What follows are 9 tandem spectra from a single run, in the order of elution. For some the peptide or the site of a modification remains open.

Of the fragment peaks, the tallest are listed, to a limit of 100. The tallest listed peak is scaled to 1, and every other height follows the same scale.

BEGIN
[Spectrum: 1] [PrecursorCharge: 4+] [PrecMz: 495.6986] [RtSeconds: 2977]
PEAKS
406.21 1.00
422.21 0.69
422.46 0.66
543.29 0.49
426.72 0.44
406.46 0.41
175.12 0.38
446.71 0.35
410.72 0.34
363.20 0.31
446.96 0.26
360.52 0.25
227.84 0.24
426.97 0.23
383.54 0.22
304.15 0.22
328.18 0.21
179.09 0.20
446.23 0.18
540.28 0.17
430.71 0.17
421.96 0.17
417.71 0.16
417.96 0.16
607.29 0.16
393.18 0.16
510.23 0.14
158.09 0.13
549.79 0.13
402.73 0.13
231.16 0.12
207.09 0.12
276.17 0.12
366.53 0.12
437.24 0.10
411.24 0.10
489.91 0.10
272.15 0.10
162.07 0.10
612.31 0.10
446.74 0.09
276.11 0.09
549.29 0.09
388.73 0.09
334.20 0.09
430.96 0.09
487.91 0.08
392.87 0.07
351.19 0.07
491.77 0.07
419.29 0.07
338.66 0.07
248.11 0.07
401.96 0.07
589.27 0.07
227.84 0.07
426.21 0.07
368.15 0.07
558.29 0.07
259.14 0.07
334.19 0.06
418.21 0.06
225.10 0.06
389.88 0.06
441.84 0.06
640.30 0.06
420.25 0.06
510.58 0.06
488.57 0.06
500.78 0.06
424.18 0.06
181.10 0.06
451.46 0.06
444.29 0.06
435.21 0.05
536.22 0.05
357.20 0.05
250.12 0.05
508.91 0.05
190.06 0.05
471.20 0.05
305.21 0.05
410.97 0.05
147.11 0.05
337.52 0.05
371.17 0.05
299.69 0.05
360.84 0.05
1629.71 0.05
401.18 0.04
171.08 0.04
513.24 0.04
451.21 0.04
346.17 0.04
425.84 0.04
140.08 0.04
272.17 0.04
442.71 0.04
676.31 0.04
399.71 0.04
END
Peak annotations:
* 175.12 = y1
* 276.17 = y2
* 363.20 = y3
* 510.23 = y4
* 607.29 = y5
* 304.15 = y5++
* 231.16 = b1++
* 299.69 = b2++
* 158.09 = y1-NH3
* 259.14 = y2-NH3
* 346.17 = y3-NH3
* 446.23 = y4-CH4SO
* 543.29 = y5-CH4SO
* 589.27 = y5-H2O
* 272.15 = y5-CH4SO++
* 676.31 = y6-H3PO4
* 338.66 = y6-H3PO4++
* 334.20 = b3-H3PO4++
* 402.73 = b4-H3PO4++
* 471.20 = parent-H3PO4++++
* 305.21 = intact tag
Putative peptide: (+304.21)-RHS(+79.97)HS(+79.97)HS(+79.97)PM(+15.99)STR - firm
Monoisotopic mass: 1978.7596 Da
Taxon: Homo sapiens
Residues the ladder does not order: S3-S7

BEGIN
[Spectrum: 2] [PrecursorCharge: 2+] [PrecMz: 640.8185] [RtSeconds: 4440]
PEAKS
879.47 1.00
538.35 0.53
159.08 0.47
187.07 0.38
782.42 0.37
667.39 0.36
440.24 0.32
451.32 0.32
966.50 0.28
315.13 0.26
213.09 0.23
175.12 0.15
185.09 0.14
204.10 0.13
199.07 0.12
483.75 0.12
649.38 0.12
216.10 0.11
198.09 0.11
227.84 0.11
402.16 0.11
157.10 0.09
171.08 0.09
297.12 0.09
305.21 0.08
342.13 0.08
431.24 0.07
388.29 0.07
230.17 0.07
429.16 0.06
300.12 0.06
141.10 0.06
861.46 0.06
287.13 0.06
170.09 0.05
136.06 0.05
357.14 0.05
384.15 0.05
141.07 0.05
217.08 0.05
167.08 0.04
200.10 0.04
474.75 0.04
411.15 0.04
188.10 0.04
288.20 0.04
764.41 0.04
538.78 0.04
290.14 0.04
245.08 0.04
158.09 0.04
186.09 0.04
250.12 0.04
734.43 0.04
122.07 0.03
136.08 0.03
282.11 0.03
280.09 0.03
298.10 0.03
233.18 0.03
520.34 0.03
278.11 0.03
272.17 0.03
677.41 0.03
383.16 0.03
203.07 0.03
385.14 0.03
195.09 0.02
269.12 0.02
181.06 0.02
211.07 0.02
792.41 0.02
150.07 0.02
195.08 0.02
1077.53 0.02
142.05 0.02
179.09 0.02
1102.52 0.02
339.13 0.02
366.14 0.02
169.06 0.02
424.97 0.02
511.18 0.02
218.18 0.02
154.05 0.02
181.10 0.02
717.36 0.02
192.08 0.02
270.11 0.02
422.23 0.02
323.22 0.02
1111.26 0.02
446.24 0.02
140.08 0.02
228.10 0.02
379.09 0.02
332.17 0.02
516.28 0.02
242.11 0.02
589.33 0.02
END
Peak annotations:
* 451.32 = y1
* 538.35 = y2
* 667.39 = y3
* 782.42 = y4
* 879.47 = y5
* 440.24 = y5++
* 966.50 = y6
* 483.75 = y6++
* 187.07 = b2
* 315.13 = b3
* 402.16 = b4
* 520.34 = y2-H2O
* 649.38 = y3-H2O
* 764.41 = y4-H2O
* 861.46 = y5-H2O
* 431.24 = y5-H2O++
* 474.75 = y6-H2O++
* 1077.53 = y7-NH3
* 538.78 = y7-H2O++
* 169.06 = b2-H2O
* 297.12 = b3-H2O
* 298.10 = b3-NH3
* 384.15 = b4-H2O
* 385.14 = b4-NH3
* 159.08 = a2
* 287.13 = a3
* 157.10 = SP-CO internal
* 167.08 = SP-H2O internal
* 185.09 = SP internal
* 188.10 = QS-CO internal
* 198.09 = QS-H2O internal
* 199.07 = ES-H2O internal
* 200.10 = AQ internal
* 213.09 = PD internal
* 216.10 = QS internal
* 217.08 = ES internal
* 245.08 = DE internal
* 282.11 = SPD-H2O internal
* 300.12 = SPD internal
* 342.13 = PDE internal
* 429.16 = SPDE internal
* 305.21 = intact tag
Putative peptide: DAQSPDESK(+304.21) - firm
Monoisotopic mass: 1279.6217 Da
Taxon: Homo sapiens
Residues the ladder does not order: D1-A2

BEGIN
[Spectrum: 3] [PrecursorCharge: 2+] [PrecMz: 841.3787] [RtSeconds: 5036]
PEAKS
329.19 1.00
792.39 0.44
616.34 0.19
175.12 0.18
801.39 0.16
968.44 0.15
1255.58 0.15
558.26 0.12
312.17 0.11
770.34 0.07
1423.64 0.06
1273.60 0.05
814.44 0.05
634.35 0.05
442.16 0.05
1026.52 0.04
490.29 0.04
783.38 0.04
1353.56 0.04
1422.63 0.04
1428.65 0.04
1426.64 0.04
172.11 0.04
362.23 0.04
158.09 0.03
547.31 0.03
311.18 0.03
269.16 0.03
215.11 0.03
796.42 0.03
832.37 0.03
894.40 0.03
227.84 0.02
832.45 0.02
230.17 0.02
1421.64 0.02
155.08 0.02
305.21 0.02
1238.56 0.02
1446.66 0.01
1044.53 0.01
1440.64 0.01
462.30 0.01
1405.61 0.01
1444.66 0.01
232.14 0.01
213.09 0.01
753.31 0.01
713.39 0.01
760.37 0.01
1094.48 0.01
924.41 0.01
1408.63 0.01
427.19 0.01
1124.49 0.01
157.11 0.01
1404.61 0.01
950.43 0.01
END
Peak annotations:
* 175.12 = y1
* 232.14 = y2
* 329.19 = y3
* 558.26 = y5
* 770.34 = y7
* 968.44 = y9
* 362.23 = b1
* 490.29 = b2
* 547.31 = b3
* 1124.49 = b8
* 1353.56 = b10
* 157.11 = y1-H2O
* 158.09 = y1-NH3
* 215.11 = y2-NH3
* 311.18 = y3-H2O
* 312.17 = y3-NH3
* 427.19 = y4-NH3
* 753.31 = y7-NH3
* 950.43 = y9-H2O
* 1094.48 = y11-H3PO4
* 616.34 = b4-H3PO4
* 713.39 = b5-H3PO4
* 814.44 = b6-H3PO4
* 894.40 = b6-H2O
* 1026.52 = b8-H3PO4
* 1255.58 = b10-H3PO4
* 462.30 = a2
* 792.39 = parent-H3PO4++
* 832.37 = parent-H2O++
* 155.08 = PG internal
* 213.09 = PD internal
* 442.16 = PDND internal
* 305.21 = intact tag
Putative peptide: (+304.21)-GQGS(+79.97)PTPDNDPGR - firm
Monoisotopic mass: 1680.7429 Da
Taxon: Homo sapiens
Specificity: one end was not made by the enzyme
Residues the ladder does not order: P5-T6, P7-D8, N9-D10

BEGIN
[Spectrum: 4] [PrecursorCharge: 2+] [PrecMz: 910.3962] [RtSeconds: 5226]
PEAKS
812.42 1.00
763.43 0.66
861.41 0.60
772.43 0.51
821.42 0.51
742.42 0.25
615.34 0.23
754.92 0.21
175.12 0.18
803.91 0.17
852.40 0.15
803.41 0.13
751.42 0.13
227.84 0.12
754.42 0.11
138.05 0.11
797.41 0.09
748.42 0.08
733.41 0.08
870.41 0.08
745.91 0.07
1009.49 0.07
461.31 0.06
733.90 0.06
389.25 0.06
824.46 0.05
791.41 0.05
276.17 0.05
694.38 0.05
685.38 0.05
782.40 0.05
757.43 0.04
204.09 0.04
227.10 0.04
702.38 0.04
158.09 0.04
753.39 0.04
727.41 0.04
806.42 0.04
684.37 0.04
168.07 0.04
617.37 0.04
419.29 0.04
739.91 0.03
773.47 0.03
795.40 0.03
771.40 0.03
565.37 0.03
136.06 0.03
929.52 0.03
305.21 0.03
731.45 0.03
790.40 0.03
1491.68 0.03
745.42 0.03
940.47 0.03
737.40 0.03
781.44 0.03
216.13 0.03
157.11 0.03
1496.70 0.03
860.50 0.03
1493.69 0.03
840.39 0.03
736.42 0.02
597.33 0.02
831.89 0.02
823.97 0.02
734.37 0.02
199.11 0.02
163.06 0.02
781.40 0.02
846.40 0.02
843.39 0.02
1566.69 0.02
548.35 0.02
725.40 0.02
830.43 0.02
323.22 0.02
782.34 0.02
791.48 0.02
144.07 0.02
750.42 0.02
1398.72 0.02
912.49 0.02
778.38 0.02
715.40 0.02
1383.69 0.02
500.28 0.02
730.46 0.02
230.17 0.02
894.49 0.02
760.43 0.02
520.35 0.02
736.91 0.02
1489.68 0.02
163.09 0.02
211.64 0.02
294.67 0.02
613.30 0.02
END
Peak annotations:
* 175.12 = y1
* 276.17 = y2
* 389.25 = y3
* 615.34 = y5
* 782.34 = y6
* 461.31 = b1
* 548.35 = b2
* 157.11 = y1-H2O
* 158.09 = y1-NH3
* 500.28 = y4-H2O
* 597.33 = y5-H2O
* 684.37 = y6-H3PO4
* 617.37 = b3-H3PO4
* 773.47 = b4-H3PO4
* 940.47 = b5-H3PO4
* 520.35 = a2
* 861.41 = parent-H3PO4++
* 305.21 = intact tag
Putative peptide: (+304.21)-RSS(+79.97)RS(+79.97)S(+79.97)PELTR - good; alternatively (+304.21)-RS(+79.97)SRS(+79.97)S(+79.97)PELTR - speculative
Same sequence; the site is what is uncertain.
Monoisotopic mass: 1818.7752 Da
Taxon: Homo sapiens
Residues the ladder does not order: S3-S5, P7-E8

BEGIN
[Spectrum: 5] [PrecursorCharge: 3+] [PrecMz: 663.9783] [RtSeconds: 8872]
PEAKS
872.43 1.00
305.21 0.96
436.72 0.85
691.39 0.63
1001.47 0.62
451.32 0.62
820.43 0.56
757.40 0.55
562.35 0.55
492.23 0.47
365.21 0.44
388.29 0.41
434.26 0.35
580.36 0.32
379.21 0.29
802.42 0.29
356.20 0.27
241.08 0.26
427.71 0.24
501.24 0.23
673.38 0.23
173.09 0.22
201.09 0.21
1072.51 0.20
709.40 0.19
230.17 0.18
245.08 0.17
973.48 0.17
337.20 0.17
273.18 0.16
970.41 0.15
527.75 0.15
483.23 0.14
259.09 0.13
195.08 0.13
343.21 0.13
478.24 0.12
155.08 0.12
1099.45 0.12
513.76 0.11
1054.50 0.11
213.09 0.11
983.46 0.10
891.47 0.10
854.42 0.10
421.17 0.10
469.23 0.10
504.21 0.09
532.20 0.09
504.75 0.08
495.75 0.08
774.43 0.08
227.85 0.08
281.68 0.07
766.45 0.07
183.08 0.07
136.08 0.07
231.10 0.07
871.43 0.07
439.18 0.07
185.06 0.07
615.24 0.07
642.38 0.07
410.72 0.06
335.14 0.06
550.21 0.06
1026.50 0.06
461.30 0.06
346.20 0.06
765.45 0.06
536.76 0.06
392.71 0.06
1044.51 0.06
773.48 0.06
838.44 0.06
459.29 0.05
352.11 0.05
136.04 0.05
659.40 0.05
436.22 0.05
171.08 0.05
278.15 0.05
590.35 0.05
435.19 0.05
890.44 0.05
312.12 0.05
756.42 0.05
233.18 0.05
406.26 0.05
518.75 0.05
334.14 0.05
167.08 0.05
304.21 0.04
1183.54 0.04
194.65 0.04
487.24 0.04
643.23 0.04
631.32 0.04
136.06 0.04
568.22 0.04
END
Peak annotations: no assignments
Putative peptide: no confident match

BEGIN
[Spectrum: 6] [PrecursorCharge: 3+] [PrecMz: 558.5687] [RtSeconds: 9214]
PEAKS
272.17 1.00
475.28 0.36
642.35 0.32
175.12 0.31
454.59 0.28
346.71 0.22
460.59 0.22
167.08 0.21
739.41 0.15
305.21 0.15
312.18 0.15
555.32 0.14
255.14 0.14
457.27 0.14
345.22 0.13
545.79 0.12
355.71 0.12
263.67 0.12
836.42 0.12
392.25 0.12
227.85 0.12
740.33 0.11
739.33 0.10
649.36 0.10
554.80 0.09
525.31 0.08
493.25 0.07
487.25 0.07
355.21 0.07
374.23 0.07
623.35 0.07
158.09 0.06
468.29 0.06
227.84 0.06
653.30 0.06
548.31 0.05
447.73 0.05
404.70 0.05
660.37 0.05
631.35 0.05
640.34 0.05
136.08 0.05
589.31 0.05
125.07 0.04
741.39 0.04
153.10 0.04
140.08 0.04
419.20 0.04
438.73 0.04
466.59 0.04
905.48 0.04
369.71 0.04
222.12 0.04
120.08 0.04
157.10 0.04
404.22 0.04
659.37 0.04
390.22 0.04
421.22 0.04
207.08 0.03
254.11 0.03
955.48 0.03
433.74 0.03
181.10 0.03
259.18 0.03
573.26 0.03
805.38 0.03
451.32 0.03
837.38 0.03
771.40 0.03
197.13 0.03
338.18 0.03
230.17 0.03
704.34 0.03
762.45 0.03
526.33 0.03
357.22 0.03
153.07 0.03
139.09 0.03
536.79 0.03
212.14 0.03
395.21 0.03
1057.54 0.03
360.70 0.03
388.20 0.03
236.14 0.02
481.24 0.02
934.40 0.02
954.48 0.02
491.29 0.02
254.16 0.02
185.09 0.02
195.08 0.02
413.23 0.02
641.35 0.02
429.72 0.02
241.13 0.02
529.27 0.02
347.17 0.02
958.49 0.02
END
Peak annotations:
* 175.12 = y1
* 272.17 = y2
* 653.30 = y5
* 740.33 = y6
* 837.38 = y7
* 419.20 = y7++
* 392.25 = b1
* 573.26 = b2
* 158.09 = y1-NH3
* 254.16 = y2-H2O
* 255.14 = y2-NH3
* 355.21 = y3-H3PO4
* 468.29 = y4-H3PO4
* 555.32 = y5-H3PO4
* 642.35 = y6-H3PO4
* 739.41 = y7-H3PO4
* 475.28 = b2-H3PO4
* 739.33 = b4-H3PO4
* 305.21 = intact tag
Putative peptide: (+304.21)-ST(+79.97)PS(+79.97)PSSLT(+79.97)PR - good
Monoisotopic mass: 1672.6836 Da
Taxon: Homo sapiens
Residues the ladder does not order: P3-S4, S7-T9

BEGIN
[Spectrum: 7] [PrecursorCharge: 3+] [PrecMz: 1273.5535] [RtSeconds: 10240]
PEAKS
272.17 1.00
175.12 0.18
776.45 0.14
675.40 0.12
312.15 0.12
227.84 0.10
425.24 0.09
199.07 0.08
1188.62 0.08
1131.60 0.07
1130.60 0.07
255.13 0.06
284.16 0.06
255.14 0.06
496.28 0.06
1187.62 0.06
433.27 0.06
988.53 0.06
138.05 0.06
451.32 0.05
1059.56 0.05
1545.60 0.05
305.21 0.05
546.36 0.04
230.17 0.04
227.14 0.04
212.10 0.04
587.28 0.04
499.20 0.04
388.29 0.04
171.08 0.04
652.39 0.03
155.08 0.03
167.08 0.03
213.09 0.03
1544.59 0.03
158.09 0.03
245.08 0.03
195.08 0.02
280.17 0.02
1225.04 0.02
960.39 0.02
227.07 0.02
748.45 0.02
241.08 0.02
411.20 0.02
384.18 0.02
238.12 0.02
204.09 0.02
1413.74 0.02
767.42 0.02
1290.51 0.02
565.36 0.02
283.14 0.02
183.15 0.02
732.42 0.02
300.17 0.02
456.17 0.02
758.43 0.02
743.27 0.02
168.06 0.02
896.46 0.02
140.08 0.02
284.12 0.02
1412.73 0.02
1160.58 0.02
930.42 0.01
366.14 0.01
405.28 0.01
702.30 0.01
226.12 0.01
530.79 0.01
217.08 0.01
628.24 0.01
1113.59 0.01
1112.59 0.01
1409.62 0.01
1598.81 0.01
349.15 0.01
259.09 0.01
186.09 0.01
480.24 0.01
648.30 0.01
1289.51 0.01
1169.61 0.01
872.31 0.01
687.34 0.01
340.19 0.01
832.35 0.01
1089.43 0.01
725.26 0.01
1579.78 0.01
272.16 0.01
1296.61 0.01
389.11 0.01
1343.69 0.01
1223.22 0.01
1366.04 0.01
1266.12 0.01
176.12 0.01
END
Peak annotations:
* 175.12 = y1
* 272.17 = y2
* 587.28 = y5
* 702.30 = y6
* 960.39 = y8
* 1089.43 = y9
* 1289.51 = y11
* 433.27 = b1
* 546.36 = b2
* 675.40 = b3
* 776.45 = b4
* 988.53 = b6
* 1059.56 = b7
* 1130.60 = b8
* 1187.62 = b9
* 1412.73 = b12
* 158.09 = y1-NH3
* 255.14 = y2-NH3
* 1544.59 = y14-H3PO4
* 1366.04 = y27-H3PO4++
* 758.43 = b4-H2O
* 1112.59 = b8-H2O
* 1169.61 = b9-H2O
* 405.28 = a1
* 748.45 = a4
* 155.08 = GP internal
* 186.09 = GQ internal
* 212.10 = GPG internal
* 213.09 = PD internal
* 217.08 = ED-CO internal
* 226.12 = AGP internal
* 227.07 = ED-H2O internal
* 241.08 = EE-H2O internal
* 245.08 = ED internal
* 259.09 = EE internal
* 283.14 = AGPG internal
* 284.12 = PDA internal
* 340.19 = PLE internal
* 411.20 = PGAGQ internal
* 305.21 = intact tag
* 1113.59 = b8-H2O isotope
* 1131.60 = b8 isotope
* 1188.62 = b9 isotope
* 1290.51 = y11 isotope
* 1413.74 = b12 isotope
* 1545.60 = y14-H3PO4 isotope
Putative peptide: (+304.21)-QLETPDAAGPGAGQAS(+79.97)PLEGS(+79.97)EAEEEEDAEDPR at M+2 - good
Monoisotopic mass: 3815.5897 Da
Taxon: Homo sapiens
Residues the ladder does not order: P5-D6, P10-A12, G13-E22, A23-E24, A29-D31

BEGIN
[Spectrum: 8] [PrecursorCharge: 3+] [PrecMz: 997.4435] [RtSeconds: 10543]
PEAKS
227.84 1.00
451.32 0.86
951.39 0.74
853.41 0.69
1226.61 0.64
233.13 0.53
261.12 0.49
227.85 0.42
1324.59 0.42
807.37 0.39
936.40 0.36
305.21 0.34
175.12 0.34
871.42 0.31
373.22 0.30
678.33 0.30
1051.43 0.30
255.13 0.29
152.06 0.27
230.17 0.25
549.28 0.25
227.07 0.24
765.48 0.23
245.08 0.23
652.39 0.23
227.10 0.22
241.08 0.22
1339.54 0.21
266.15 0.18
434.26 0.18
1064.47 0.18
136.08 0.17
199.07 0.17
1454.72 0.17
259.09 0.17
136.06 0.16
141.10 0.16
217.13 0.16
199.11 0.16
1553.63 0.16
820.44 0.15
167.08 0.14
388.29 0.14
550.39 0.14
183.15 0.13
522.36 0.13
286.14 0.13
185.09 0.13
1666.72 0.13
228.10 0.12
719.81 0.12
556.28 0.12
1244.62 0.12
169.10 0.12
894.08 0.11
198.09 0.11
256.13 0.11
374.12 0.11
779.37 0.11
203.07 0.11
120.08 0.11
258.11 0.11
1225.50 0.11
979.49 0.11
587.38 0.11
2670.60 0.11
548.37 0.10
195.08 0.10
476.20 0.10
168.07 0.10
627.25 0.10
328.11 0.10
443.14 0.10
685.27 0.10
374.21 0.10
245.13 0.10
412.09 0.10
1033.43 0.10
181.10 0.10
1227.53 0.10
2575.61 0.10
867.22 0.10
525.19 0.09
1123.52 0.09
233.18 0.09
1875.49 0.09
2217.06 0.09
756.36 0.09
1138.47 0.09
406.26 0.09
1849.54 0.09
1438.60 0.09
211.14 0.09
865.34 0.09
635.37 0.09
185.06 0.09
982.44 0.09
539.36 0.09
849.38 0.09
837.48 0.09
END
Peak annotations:
* 175.12 = y1
* 373.22 = y3
* 951.39 = y8
* 476.20 = y8++
* 1064.47 = y9
* 1227.53 = y10
* 1324.59 = y11
* 434.26 = b1
* 549.28 = b2
* 678.33 = b3
* 807.37 = b4
* 936.40 = b5
* 1051.43 = b6
* 1138.47 = b7
* 1225.50 = b8
* 1339.54 = b9
* 1438.60 = b10
* 1553.63 = b11
* 1666.72 = b12
* 556.28 = y5-H3PO4
* 756.36 = y7-H3PO4
* 853.41 = y8-H3PO4
* 1226.61 = y11-H3PO4
* 1454.72 = y13-H3PO4
* 1033.43 = b6-H2O
* 406.26 = a1
* 779.37 = a4
* 374.12 = DEE internal
* 374.21 = LPY internal
* 136.08 = imm(Y)
* 305.21 = intact tag
Putative peptide: (+304.21)-EDEEEDSSNVDLPYIPAENS(+79.97)PTR - firm
Monoisotopic mass: 2989.3038 Da
Taxon: Homo sapiens
Specificity: one end was not made by the enzyme
Residues the ladder does not order: P16-S20, P21-T22

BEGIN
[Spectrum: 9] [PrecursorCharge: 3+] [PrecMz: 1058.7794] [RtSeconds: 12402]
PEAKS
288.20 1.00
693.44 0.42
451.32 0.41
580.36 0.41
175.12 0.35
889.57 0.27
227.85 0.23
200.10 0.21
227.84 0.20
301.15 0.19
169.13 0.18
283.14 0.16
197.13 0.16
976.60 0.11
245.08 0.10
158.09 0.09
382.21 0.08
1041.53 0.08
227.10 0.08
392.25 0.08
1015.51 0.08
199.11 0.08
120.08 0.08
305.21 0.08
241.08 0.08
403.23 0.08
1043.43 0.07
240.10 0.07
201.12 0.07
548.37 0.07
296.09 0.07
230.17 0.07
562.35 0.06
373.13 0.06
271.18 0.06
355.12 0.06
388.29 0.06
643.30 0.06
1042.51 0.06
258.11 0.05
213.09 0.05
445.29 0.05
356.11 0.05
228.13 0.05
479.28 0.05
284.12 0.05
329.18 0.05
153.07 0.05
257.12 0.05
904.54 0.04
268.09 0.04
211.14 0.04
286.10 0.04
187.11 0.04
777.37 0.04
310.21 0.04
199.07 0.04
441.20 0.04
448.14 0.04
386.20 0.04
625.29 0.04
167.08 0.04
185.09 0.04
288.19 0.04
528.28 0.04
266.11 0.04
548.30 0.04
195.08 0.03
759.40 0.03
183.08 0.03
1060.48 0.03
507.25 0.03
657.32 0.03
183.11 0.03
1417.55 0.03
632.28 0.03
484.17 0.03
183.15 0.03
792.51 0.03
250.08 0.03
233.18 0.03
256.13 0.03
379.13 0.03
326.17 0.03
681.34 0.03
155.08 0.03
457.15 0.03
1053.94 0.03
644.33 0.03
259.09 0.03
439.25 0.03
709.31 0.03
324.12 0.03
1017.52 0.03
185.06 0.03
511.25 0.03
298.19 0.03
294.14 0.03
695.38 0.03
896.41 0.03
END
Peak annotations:
* 451.32 = y1
* 580.36 = y2
* 693.44 = y3
* 792.51 = y4
* 889.57 = y5
* 445.29 = y5++
* 976.60 = y6
* 392.25 = b1
* 479.28 = b2
* 562.35 = y2-H2O
* 548.30 = b3-H3PO4
* 777.37 = b5-H3PO4
* 1043.43 = b7-H3PO4
* 310.21 = PVL internal
* 439.25 = PVLE internal
* 305.21 = intact tag
Putative peptide: (+304.21)-SSS(+79.97)NDS(+79.97)VDEETAES(+79.97)DTSPVLEK(+304.21) - tentative; alternatively (+304.21)-SSS(+79.97)NDS(+79.97)VDEET(+79.97)AESDTSPVLEK(+304.21) - speculative; alternatively (+304.21)-SSS(+79.97)NDS(+79.97)VDEETAESDT(+79.97)SPVLEK(+304.21) - speculative
Same sequence; the site is what is uncertain.

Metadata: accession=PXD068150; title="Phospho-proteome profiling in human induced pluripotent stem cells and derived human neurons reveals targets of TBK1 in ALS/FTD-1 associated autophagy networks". Source species: Homo sapiens. The sample: method: TMTpro 18-plex, Orbitrap HCD MS2. For digestion, trypsin was used. MS2 fragmentation method: HCD.